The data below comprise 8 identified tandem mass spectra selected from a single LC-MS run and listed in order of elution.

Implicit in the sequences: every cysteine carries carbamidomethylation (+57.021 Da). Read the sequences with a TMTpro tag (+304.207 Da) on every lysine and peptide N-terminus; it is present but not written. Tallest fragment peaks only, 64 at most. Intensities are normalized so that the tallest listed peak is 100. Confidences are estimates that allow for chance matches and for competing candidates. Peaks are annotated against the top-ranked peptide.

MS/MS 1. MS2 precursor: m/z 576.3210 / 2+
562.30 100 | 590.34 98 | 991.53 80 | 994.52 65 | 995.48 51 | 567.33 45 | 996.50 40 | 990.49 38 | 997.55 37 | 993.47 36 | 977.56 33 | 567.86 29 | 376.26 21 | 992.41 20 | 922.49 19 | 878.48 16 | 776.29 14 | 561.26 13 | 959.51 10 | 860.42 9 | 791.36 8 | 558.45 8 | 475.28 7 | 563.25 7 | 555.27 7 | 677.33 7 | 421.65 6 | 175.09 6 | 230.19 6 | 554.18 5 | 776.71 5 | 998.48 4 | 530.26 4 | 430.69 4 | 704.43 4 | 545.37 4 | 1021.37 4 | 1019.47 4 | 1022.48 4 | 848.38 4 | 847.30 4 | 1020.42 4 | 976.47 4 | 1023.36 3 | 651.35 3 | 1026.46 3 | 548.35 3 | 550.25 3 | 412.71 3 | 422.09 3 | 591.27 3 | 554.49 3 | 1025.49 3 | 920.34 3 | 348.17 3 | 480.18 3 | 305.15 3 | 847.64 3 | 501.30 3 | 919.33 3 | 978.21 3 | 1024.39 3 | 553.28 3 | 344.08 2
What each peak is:
* 175.09 = y1
* 348.17 = a1
* 376.26 = b1
* 475.28 = b2
* 545.37 = y5-NH3
* 562.30 = y5
* 563.25 = y5 isotope
* 567.33 = p-H2O 2+
* 590.34 = b3
* 591.27 = b3 isotope
* 677.33 = y6
* 704.43 = b4
* 776.29 = y7
* 791.36 = b5
* 860.42 = b6-H2O
* 878.48 = b6
* 959.51 = b7-H2O
* 977.56 = b7
Interpretation: AVDNSSVR, confident

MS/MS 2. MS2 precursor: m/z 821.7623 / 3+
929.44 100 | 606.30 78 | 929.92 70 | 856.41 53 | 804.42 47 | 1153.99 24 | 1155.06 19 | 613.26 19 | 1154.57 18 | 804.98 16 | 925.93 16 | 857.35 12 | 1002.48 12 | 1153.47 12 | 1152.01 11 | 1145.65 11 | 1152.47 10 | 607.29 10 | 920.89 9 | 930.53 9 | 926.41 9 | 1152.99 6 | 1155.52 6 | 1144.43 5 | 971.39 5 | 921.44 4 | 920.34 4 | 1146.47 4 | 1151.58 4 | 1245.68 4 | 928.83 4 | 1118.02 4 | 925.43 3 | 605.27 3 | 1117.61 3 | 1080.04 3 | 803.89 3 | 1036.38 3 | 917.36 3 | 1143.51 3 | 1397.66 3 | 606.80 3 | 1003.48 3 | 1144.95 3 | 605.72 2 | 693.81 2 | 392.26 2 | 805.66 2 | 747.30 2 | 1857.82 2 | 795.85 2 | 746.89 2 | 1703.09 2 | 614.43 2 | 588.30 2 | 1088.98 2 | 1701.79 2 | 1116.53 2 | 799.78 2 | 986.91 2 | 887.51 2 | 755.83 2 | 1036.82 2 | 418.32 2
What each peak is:
* 392.26 = b1
* 588.30 = b3-H2O
* 606.30 = b3
* 613.26 = y6
* 614.43 = y6 isotope
* 746.89 = b8 2+
* 804.42 = b9 2+
* 856.41 = y9
* 857.35 = y9 isotope
* 920.89 = y15-NH3 2+ or y15-H2O 2+
* 925.93 = b12 2+
* 929.44 = y15 2+
* 971.39 = y10
* 1036.38 = y17 2+
* 1144.95 = b17 2+
* 1857.82 = y15
Interpretation: SVDPENNKDGGEPGGNIR, confident

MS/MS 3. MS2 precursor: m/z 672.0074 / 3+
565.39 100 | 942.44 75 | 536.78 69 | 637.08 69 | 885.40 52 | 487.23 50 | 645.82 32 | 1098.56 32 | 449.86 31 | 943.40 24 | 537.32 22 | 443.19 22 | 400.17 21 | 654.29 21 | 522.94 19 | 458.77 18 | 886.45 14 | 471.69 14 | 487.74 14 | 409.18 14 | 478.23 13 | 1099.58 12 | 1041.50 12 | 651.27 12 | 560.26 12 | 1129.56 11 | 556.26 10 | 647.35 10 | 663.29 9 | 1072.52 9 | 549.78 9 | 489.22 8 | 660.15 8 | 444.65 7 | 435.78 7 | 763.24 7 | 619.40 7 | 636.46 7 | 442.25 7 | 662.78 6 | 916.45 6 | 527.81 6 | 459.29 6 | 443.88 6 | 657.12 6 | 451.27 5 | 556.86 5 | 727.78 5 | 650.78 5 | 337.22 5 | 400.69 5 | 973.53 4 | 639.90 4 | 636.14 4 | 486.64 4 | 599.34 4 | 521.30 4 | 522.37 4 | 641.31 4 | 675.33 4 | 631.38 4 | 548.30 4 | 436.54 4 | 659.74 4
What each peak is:
* 409.18 = b5 2+
* 442.25 = b1
* 443.19 = y9 2+
* 458.77 = b6 2+
* 471.69 = y10 2+
* 487.23 = b7 2+
* 489.22 = y5
* 521.30 = y11 2+
* 536.78 = b8 2+
* 549.78 = y12 2+
* 556.26 = b9-H2O 2+
* 560.26 = y6
* 565.39 = b9 2+
* 599.34 = y13 2+
* 631.38 = a3
* 675.33 = y7
* 727.78 = b12 2+
* 885.40 = y9
* 886.45 = y9 isotope
* 916.45 = b6
* 942.44 = y10
* 943.40 = y10 isotope
* 973.53 = b7
* 1041.50 = y11
* 1072.52 = b8
* 1098.56 = y12
* 1099.58 = y12 isotope
* 1129.56 = b9
Interpretation: HCGGTVGVGPIDAGEAGR, confident

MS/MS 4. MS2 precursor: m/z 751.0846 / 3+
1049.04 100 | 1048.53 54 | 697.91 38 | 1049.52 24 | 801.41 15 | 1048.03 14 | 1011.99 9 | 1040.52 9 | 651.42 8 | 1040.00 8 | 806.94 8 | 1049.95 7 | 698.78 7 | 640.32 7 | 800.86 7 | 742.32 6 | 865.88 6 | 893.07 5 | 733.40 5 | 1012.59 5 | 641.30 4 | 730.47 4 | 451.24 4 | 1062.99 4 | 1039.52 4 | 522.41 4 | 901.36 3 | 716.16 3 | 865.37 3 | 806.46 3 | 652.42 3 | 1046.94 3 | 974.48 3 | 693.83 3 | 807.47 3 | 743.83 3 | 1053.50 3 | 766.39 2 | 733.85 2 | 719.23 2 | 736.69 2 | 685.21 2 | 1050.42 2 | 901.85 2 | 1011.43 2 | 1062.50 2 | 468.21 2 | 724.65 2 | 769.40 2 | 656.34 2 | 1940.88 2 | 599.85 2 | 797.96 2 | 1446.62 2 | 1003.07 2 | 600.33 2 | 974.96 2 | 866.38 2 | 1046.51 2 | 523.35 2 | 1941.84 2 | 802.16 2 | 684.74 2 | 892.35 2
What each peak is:
* 451.24 = y1
* 468.21 = b1
* 522.41 = y2
* 640.32 = b3
* 651.42 = y3
* 652.42 = y3 isotope
* 685.21 = y7 2+
* 766.39 = y4
* 769.40 = b4
* 801.41 = b9 2+
* 806.46 = y9 2+
* 1053.50 = b7
Interpretation: YGDENGLKDEAK, fairly confident

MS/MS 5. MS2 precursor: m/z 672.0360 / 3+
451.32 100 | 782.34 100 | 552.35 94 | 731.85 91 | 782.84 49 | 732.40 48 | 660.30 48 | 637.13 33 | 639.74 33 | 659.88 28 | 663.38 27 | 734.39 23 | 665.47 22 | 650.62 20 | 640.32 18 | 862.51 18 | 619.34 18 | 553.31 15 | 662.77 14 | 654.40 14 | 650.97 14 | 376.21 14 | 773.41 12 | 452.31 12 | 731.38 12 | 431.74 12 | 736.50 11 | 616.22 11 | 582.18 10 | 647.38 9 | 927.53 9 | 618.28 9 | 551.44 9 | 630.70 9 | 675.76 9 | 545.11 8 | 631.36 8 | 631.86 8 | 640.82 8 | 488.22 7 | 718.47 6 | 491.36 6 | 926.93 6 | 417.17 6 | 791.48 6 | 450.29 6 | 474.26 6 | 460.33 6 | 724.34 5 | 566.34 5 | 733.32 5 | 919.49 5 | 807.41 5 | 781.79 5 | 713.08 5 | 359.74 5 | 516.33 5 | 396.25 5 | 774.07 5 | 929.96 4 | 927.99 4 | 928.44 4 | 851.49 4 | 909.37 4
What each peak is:
* 431.74 = b7 2+
* 451.32 = y1
* 452.31 = y1 isotope
* 460.33 = b8 2+
* 491.36 = b2
* 552.35 = y2
* 553.31 = y2 isotope
* 639.74 = b11 2+
* 663.38 = b4
* 665.47 = y3
* 718.47 = y4-H2O
* 731.85 = b13 2+
* 734.39 = b5
* 736.50 = y4
* 773.41 = b6-H2O or b14-H2O 2+
* 782.34 = b14 2+
* 791.48 = b6
* 851.49 = y5
* 862.51 = b7
* 919.49 = b8
Interpretation: SVTAAGAGDEDALTK, confident

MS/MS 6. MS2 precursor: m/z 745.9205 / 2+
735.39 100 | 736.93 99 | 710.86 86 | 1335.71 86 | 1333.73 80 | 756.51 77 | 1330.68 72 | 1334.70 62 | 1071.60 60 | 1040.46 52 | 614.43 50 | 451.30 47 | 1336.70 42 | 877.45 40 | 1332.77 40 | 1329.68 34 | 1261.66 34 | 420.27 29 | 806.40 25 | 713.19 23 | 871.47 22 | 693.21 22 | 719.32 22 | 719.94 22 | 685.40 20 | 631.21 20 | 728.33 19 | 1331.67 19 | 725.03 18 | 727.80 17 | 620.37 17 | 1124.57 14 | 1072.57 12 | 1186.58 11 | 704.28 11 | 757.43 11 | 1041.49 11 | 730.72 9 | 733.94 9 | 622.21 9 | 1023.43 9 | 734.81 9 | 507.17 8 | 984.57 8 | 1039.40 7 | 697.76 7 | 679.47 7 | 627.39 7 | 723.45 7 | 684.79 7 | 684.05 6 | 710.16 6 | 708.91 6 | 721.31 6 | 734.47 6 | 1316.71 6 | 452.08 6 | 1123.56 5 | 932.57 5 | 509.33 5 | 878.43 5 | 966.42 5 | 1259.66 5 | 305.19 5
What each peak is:
* 420.27 = b1
* 451.30 = y1
* 507.17 = b2
* 614.43 = y2
* 620.37 = b3
* 685.40 = y3
* 735.39 = b4
* 736.93 = p-H2O 2+
* 756.51 = y4
* 757.43 = y4 isotope
* 806.40 = b5
* 871.47 = y5
* 877.45 = b6
* 878.43 = b6 isotope
* 966.42 = y6-H2O
* 984.57 = y6
* 1040.46 = b7
* 1041.49 = b7 isotope
* 1071.60 = y7
* 1072.57 = y7 isotope
Interpretation: DSLDAAYK, confident

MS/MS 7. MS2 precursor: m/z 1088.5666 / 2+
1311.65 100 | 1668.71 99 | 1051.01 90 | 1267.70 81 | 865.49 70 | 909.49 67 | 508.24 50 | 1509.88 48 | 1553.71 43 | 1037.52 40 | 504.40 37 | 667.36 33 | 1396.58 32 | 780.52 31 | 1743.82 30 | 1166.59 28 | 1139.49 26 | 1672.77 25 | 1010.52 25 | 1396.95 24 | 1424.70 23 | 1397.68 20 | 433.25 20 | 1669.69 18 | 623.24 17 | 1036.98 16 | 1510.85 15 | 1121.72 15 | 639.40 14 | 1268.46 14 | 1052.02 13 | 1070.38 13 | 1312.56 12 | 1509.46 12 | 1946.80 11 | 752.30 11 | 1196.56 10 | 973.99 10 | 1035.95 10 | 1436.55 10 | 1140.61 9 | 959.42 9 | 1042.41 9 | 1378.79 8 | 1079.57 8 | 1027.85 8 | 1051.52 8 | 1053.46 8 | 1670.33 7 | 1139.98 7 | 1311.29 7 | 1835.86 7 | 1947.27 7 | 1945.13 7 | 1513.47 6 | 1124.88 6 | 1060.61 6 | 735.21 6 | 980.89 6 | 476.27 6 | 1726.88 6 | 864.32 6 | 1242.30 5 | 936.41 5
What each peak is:
* 433.25 = b1
* 476.27 = a2
* 504.40 = b2
* 508.24 = y2
* 623.24 = y3
* 639.40 = a3
* 667.36 = b3
* 735.21 = y4-NH3
* 752.30 = y4
* 780.52 = b4
* 865.49 = y5
* 909.49 = b5
* 1010.52 = b6
* 1037.52 = y7
* 1051.01 = b13 2+
* 1079.57 = p-H2O 2+
* 1139.49 = b7
* 1166.59 = y8
* 1196.56 = b8
* 1267.70 = y9
* 1311.65 = b9
* 1312.56 = b9 isotope
* 1396.58 = y10
* 1424.70 = b10
* 1509.88 = y11
* 1510.85 = y11 isotope
* 1553.71 = b11
* 1668.71 = b12
* 1669.69 = b12 isotope
* 1672.77 = y12
* 1726.88 = y13-NH3
* 1743.82 = y13
Interpretation: QAYLETEGDLEDKG, confident

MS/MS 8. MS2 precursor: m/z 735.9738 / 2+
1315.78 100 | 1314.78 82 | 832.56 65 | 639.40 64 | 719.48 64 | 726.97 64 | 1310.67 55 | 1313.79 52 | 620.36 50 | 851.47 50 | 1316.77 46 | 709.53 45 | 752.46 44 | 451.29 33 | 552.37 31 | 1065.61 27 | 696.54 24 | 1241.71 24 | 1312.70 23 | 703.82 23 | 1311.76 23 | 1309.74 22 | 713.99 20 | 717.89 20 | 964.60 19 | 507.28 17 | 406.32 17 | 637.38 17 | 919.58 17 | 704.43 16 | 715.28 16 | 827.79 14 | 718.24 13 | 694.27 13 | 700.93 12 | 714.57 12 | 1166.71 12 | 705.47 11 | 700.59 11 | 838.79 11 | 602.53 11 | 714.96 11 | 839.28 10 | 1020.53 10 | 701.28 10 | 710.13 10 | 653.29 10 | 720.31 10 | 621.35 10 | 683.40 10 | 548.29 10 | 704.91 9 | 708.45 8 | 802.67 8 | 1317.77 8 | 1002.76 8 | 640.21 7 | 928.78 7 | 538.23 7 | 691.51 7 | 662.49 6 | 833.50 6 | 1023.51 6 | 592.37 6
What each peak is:
* 406.32 = b1
* 451.29 = y1
* 507.28 = b2
* 552.37 = y2
* 592.37 = a3
* 620.36 = b3
* 639.40 = y3
* 640.21 = y3 isotope
* 691.51 = a4
* 719.48 = b4
* 720.31 = b4 isotope
* 726.97 = p-H2O 2+
* 752.46 = y4
* 832.56 = b5
* 851.47 = y5
* 919.58 = b6
* 964.60 = y6
* 1002.76 = b7-H2O
* 1020.53 = b7
* 1065.61 = y7
Interpretation: TTIVLSTK, confident

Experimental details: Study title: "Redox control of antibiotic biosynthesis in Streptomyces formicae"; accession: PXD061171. The sample under study is from Streptomyces formicae. Sample conditions: material: whole-cell biomass; medium: SFM agar; time: 5 days growth. The digest was prepared with trypsin. The mass spectrometer used was Orbitrap Eclipse, with CID as the fragmentation method. Low-resolution MS/MS; allow 0.5 m/z on fragment masses.